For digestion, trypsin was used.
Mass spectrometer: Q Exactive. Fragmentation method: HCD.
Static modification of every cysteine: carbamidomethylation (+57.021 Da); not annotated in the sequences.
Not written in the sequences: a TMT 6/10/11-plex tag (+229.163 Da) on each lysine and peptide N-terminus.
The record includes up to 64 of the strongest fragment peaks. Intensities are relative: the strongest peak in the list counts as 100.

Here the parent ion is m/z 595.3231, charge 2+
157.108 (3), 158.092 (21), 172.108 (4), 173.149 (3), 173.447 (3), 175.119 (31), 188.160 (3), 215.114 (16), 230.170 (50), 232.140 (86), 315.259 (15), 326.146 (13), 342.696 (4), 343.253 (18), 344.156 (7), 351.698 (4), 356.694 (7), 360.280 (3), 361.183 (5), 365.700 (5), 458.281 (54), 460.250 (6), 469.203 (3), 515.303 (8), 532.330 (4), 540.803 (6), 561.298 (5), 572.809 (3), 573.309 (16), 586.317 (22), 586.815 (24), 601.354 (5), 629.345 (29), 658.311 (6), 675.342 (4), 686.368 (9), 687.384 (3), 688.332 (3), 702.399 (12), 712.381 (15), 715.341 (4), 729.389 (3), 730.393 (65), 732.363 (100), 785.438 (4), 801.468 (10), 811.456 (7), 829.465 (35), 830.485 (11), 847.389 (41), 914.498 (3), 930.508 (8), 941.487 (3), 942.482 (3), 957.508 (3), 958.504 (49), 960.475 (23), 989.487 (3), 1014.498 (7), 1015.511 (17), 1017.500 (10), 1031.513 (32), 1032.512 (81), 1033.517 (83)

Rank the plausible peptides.
LN[Deamidated]GNTVEGR - secure

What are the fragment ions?
157.108 y1-H2O; 158.092 y1-NH3; 175.119 y1; 215.114 y2-NH3; 230.170 cleaved tag; 232.140 y2; 315.259 a1; 343.253 b1; 344.156 y3-NH3; 361.183 y3; 458.281 b2; 460.250 y4; 515.303 b3; 561.298 y5; 586.317 parent-H2O++; 586.815 parent-H2O++ isotope; 601.354 a4; 629.345 b4; 658.311 y6-NH3; 675.342 y6; 702.399 a5; 712.381 b5-H2O; 715.341 y7-NH3; 730.393 b5; 732.363 y7; 801.468 a6; 811.456 b6-H2O; 829.465 b6; 847.389 y8; 930.508 a7; 958.504 b7